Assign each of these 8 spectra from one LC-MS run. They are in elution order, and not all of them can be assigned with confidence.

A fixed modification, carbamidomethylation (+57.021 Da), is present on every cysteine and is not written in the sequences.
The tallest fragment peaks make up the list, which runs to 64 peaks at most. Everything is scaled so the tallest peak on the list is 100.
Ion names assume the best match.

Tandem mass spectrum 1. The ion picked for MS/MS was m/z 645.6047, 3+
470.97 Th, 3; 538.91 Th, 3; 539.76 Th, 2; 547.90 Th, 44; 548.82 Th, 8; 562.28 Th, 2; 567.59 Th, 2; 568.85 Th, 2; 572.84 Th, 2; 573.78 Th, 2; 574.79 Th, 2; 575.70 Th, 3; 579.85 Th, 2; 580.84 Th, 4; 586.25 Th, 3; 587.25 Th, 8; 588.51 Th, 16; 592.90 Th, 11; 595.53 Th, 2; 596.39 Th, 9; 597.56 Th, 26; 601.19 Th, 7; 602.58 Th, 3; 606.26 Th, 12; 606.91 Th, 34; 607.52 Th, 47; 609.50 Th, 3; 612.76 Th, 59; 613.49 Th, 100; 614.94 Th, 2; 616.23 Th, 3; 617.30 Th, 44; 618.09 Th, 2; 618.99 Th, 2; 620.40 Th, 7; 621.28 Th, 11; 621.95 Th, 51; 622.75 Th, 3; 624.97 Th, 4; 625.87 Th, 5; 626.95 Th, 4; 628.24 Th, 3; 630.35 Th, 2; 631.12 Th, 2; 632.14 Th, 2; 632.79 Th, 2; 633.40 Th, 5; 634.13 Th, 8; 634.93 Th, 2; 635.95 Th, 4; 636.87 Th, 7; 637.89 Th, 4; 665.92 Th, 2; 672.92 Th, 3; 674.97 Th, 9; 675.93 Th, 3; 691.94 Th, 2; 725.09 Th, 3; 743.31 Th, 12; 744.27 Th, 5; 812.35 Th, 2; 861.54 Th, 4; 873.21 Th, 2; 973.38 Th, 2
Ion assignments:
612.76 prec-H3PO4(3+)
547.90 y10(2+)
606.26 b16(3+)
743.31 b7-H3PO4
674.97 y12(2+)
587.25 b5
744.27 b7-H3PO4+i
628.24 y5
Match: GREEDSS[Phospho]PGPQSQSHRT [moderate, 80%]; GREEDS[Phospho]SPGPQSQSHRT [very low, 10%]

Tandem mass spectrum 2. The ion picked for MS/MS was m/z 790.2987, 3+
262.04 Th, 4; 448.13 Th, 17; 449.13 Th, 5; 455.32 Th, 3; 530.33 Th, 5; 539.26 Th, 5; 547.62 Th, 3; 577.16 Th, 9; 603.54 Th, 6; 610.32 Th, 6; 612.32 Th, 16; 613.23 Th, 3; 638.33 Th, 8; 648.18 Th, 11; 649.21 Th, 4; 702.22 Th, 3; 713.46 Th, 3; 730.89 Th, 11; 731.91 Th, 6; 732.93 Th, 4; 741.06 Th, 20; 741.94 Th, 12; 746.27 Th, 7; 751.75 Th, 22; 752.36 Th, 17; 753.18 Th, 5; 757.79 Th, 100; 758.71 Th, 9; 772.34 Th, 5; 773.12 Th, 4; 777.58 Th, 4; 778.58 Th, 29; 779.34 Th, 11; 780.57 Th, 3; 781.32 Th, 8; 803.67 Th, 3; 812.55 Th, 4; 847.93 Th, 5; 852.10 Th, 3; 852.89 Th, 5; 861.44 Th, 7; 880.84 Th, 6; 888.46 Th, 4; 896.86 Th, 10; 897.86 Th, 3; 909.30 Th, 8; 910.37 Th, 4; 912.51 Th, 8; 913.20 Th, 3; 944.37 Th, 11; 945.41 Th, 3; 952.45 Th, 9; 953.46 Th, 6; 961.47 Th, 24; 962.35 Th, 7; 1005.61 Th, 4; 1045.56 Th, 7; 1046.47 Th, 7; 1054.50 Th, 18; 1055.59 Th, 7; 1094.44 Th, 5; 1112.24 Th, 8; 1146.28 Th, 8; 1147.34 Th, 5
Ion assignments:
757.79 prec-H3PO4(3+)
961.47 b17(2+)
1054.50 b19(2+)
448.13 y4
612.32 b11(2+)
730.89 y13(2+)
944.37 y17(2+) or y8
648.18 y6
896.86 b16(2+)
952.45 b17-H2O(2+)
577.16 y5
1146.28 y10
912.51 b17-H3PO4(2+)
909.30 b8
638.33 y11(2+)
781.32 b7
610.32 b5
847.93 b16-H3PO4(2+)
1094.44 b10
449.13 y4+i
1147.34 y10+i
1005.61 b19-H3PO4(2+)
262.04 y2
910.37 b8+i
547.62 b10(2+)
702.22 y12(2+)
Match: HQSEQGNQGQESDS[Phospho]EAEGEDK [low, 55%]; HQSEQGNQGQES[Phospho]DSEAEGEDK [low, 45%]

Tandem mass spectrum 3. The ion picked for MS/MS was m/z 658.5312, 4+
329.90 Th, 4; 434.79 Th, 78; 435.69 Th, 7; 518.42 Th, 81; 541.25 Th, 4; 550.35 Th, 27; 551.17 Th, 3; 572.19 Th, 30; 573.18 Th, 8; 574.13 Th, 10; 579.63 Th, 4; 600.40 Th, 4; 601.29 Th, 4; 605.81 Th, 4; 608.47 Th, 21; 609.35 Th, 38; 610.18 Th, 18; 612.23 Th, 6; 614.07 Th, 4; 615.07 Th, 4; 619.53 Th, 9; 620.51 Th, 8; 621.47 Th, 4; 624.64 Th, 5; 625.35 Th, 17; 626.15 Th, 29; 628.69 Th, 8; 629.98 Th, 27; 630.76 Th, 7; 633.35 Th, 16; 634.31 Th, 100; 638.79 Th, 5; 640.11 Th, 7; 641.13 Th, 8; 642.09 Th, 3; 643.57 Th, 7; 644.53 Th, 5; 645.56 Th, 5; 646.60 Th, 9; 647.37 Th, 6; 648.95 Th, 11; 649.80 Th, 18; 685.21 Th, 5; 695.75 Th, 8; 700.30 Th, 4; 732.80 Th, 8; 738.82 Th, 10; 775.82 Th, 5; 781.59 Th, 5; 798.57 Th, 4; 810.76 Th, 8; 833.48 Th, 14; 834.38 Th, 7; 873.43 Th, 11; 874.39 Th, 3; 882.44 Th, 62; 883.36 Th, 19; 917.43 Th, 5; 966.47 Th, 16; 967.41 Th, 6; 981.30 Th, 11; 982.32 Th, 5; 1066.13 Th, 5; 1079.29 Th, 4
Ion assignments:
634.31 prec-H3PO4(4+)
518.42 y14(3+)
434.79 y8(2+)
882.44 b16(2+)
572.19 y5
550.35 b15(3+)
966.47 b18(2+) or y9-NH3
833.48 b16-H3PO4(2+)
873.43 b16-H2O(2+)
981.30 b10-H3PO4 or b19-H3PO4(2+)
738.82 b21(3+)
573.18 y5+i
917.43 b18-H3PO4(2+)
775.82 b15-H3PO4(2+)
700.30 y6
Match: GGS[Phospho]SEELHDSPRDNSDPAKPGNER [low, 45%]; GGSS[Phospho]EELHDSPRDNSDPAKPGNER [low, 40%]

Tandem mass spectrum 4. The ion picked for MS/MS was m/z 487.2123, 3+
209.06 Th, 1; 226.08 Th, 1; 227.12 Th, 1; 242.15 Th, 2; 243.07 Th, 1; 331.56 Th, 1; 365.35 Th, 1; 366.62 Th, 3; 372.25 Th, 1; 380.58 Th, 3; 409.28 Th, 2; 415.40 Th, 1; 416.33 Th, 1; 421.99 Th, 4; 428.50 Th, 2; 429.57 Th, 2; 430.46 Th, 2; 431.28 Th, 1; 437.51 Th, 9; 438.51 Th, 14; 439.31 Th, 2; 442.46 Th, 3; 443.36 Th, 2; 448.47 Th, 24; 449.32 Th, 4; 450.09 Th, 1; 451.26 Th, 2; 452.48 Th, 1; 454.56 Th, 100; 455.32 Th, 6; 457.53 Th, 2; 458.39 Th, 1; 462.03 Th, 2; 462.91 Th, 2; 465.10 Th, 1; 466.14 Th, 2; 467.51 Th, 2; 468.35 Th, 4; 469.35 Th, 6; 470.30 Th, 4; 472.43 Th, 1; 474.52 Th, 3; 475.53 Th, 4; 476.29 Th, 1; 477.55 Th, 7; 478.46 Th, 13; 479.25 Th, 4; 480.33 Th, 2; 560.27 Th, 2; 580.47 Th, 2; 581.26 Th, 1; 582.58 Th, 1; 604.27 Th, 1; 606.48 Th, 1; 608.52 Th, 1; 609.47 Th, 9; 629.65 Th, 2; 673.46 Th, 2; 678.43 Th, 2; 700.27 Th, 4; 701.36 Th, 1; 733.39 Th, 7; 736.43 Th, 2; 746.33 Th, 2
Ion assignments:
454.56 prec-H3PO4(3+)
448.47 y8(2+)
609.47 y11(2+)
700.27 y6
380.58 b7(2+)
673.46 y12(2+)
466.14 b5-H3PO4
242.15 y2-H2O
Match: NKGPS[Phospho]PVS[Phospho]SEGIK [low, 55%]; NKGPS[Phospho]PVSS[Phospho]EGIK [low, 45%]

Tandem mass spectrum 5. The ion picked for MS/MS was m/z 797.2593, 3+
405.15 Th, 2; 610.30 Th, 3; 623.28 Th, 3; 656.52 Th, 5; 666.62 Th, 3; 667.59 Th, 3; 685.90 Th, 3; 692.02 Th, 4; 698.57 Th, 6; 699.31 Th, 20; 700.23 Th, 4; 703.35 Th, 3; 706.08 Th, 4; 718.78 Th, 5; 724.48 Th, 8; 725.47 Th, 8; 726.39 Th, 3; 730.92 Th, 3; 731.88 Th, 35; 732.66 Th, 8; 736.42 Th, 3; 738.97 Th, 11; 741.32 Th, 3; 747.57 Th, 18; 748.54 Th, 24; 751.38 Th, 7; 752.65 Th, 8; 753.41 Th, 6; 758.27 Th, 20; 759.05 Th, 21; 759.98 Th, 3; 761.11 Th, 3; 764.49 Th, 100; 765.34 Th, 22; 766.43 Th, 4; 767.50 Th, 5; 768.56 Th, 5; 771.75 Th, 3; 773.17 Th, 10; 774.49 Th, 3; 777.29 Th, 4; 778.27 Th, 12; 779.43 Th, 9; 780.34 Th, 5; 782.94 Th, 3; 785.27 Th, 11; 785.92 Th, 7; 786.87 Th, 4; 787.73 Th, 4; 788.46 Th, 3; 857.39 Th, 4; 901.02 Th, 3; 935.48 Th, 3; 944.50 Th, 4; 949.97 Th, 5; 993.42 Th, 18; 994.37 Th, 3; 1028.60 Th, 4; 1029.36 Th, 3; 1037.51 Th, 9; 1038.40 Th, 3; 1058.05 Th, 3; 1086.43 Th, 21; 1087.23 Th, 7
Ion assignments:
764.49 prec-H3PO4(3+)
1086.43 y18(2+)
699.31 y6-H2O or b12-H2O(2+)
993.42 y16(2+)
773.17 b13(2+)
1037.51 y18-H3PO4(2+)
751.38 y12(2+)
949.97 y15(2+)
610.30 y10(2+)
405.15 b4
Match: AFGESST[Phospho]ES[Phospho]DEDEEEGCSHK [very low, 25%]; AFGESS[Phospho]TES[Phospho]DEDEEEGCSHK [very low, 25%]; AFGESS[Phospho]TESDEDEEEGCS[Phospho]HK [very low, 15%]; AFGESST[Phospho]ESDEDEEEGCS[Phospho]HK [very low, 15%]

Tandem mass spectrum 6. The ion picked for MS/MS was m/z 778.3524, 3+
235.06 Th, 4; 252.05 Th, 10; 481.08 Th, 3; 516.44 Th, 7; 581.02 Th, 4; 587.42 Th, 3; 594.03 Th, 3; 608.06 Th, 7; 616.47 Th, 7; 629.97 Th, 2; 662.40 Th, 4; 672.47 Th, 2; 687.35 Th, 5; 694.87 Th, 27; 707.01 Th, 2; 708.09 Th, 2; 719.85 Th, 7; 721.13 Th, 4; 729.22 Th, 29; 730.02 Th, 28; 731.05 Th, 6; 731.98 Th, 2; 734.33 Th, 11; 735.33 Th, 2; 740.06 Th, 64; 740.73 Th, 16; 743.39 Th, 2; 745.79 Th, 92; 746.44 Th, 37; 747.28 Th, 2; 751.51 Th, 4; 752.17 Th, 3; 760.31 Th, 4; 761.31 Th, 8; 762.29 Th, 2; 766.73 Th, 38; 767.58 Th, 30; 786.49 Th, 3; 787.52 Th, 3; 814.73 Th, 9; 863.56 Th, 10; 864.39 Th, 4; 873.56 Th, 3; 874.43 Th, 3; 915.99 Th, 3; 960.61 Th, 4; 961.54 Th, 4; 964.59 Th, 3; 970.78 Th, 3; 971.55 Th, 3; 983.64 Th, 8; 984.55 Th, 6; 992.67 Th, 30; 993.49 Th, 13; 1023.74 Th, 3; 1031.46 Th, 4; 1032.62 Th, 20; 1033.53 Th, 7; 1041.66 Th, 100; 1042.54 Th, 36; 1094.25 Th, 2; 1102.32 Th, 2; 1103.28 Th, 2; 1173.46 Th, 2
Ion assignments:
1041.66 y22(2+)
745.79 prec-H3PO4(3+)
992.67 y21(2+) or y22-H3PO4(2+)
729.22 y8 or y16(2+)
694.87 y22(3+)
1032.62 y22-H2O(2+)
734.33 y23-H2O(3+)
863.56 y18(2+)
252.05 b2
814.73 y18-H3PO4(2+)
608.06 b6
687.35 b13(2+)
1031.46 y12
873.56 y10
786.49 y9
1173.46 b11
1102.32 b10
Match: NHPGSDTS[Phospho]PEAEASSGGGGVALKK [high, 85%]; NHPGSDT[Phospho]SPEAEASSGGGGVALKK [very low, 10%]

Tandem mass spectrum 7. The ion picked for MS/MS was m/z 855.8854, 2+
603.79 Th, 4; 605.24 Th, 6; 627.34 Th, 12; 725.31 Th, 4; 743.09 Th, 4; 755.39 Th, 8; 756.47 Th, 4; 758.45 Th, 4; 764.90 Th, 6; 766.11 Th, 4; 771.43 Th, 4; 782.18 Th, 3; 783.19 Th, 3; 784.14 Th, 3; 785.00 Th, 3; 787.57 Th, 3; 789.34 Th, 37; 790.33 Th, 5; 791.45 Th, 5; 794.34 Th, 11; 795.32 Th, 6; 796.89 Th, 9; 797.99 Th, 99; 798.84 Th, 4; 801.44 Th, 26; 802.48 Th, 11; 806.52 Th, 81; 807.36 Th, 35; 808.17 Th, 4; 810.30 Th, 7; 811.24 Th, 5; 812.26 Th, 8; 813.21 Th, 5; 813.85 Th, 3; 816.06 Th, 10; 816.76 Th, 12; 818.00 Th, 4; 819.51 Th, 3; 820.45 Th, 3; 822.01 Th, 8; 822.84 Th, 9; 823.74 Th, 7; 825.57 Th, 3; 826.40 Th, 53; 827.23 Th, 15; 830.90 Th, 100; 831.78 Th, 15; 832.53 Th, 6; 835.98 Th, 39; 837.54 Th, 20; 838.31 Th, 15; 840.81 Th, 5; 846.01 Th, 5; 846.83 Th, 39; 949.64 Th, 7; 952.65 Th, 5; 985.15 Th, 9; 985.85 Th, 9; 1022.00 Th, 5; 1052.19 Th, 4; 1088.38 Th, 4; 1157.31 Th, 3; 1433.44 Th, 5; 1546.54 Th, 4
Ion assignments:
806.52 prec-H3PO4(2+)
846.83 prec-H2O(2+)
801.44 y7
627.34 y10(2+)
802.48 y7+i
812.26 b8-H3PO4
605.24 y5
1433.44 b13-H2O
813.21 b8-H3PO4+i
1088.38 b10-H2O
1546.54 b14-H2O
725.31 b7-H2O
Match: EAAADRES[Phospho]PVSEEIK [very high, 98%]

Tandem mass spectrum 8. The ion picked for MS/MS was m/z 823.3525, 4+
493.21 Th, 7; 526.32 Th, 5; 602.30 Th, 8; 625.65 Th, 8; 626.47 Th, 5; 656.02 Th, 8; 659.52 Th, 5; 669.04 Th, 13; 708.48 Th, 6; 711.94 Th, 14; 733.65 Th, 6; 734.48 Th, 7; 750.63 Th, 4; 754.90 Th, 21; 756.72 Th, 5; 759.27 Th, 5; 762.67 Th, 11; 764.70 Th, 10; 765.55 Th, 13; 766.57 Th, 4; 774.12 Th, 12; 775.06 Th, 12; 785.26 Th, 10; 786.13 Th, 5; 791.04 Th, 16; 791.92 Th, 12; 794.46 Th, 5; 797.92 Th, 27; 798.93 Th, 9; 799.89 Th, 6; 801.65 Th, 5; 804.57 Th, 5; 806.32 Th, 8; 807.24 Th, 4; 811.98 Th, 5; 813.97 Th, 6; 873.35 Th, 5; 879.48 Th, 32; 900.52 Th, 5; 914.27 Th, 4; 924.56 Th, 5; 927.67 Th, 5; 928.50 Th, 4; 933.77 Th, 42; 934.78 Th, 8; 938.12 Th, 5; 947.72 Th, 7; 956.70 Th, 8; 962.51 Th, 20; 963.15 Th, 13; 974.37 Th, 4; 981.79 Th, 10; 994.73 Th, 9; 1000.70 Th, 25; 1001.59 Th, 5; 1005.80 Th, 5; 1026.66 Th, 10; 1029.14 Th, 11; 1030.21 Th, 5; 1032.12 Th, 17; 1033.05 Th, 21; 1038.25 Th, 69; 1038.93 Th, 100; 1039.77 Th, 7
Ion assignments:
1038.25 b30(3+)
933.77 b26(3+)
879.48 b25(3+)
797.92 b23(3+)
1000.70 b29(3+)
754.90 b22(3+)
962.51 b27(3+)
711.94 b21(3+)
1029.14 y9
785.26 y7
493.21 y5
1030.21 y9+i
786.13 y7+i
Match: KKS[Phospho]PATPQAKPDGAAGM[Oxidation]AAEEEEDEYSGGLC [low, 50%]; KKSPAT[Phospho]PQAKPDGAAGM[Oxidation]AAEEEEDEYSGGLC [very low, 25%]; KKSPATPQAKPDGAAGM[Oxidation]AAEEEEDEY[Phospho]SGGLC [very low, 10%]; KKSPATPQAKPDGAAGM[Oxidation]AAEEEEDEYS[Phospho]GGLC [very low, 5%]

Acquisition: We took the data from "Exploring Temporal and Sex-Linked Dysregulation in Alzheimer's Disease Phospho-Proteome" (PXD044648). Species: Mus musculus. Conditions of this sample: material: hippocampus; time: 9 months of age; extract: TiO2-enriched phosphopeptides. Proteolysis: trypsin. Note that the data were acquired on LTQ Orbitrap Elite with CID fragmentation. Fragment tolerance: 0.5 m/z.